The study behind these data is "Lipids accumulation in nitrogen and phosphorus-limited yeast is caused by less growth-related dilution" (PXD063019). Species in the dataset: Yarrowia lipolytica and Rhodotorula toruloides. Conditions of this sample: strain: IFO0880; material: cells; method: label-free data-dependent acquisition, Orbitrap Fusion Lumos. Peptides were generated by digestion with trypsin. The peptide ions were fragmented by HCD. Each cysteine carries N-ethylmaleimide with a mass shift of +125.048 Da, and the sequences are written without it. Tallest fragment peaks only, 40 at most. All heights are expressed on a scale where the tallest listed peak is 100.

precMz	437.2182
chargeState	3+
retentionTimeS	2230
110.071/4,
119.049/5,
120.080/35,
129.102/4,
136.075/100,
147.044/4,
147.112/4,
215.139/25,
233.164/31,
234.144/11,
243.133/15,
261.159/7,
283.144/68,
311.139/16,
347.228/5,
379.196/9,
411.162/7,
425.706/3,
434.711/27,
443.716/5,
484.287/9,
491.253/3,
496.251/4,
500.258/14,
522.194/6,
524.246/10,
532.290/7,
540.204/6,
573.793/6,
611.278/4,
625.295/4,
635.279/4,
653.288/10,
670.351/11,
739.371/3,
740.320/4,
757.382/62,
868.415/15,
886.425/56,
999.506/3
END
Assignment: YFIESGEHISK
P(correct): 99%
PTMs: none
Elemental formula: C60H88N14O19
Calculated monoisotopic mass: 1308.6350 Da
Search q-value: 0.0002
Measured neutral mass: 1308.633 Da
Fragment assignments:
immonium Y	136.075
a2	283.144
y7	757.382
y8	886.425
immonium F	120.080
int. FI-28	233.164
y8-18^2	434.711
int. IE-28	215.139
b2	311.139
y8-18	868.415
int. IE	243.133
y9^2	500.258
y6	670.351
y2	234.144
y4	484.287
y7^2	379.196
int. FI	261.159
int. SGEH	411.162
y10^2	573.793
y3	347.228
y8^2	443.716
y1-18	129.102
immonium H	110.071
y1	147.112
y7-18	739.371
y9	999.506
y9-18^2	491.253